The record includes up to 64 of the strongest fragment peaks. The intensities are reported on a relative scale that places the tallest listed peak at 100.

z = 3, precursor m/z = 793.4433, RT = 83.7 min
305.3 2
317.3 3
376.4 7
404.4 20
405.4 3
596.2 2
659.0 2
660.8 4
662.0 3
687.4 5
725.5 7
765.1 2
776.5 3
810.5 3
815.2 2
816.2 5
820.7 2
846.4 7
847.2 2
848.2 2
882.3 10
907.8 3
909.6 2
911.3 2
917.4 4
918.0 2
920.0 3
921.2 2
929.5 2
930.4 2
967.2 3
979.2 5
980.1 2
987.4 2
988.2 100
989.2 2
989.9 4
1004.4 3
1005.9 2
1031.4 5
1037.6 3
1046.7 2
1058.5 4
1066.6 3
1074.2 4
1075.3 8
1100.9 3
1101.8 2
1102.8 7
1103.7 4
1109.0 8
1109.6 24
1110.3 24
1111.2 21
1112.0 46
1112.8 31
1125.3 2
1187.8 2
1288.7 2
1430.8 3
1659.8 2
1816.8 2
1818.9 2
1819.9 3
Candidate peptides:
1) (+304.21)-VPNSGK(+304.21)EEIEAAVEAAR [0.99]
Source protein: 2-aminomuconic semialdehyde dehydrogenase (Aldh8a1, Q8BH00)
Residues: 39-55
Precursor neutral mass: 2377.308 Da
Peak identities:
317.3: y3
687.4: y7
816.2: y8
929.5: y9
1058.5: y10
810.5: y12++
988.2: y16++
404.4: b1
660.8: b7++
725.5: b8++
846.4: b10++
967.2: b13++
1102.8: b16++
376.4: a1
882.3: b11++ or y14++
405.4: b1 isotope
930.4: y9 isotope

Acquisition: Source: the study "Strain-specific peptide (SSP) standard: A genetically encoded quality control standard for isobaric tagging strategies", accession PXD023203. The sample derives from Mus musculus. Conditions of this sample: material: liver; mixed channels: liver from 8 mouse strains (129S1/SvImJ, A/J, C57BL/6J, CAST/EiJ, NOD/ShiLtJ, NZO/HlLtJ, PWK/PhJ, WSB/EiJ). The digesting enzyme was trypsin. Fragmentation by CID; spectra measured on Orbitrap Eclipse. Fragment masses are of low resolution, good to about 0.5 m/z.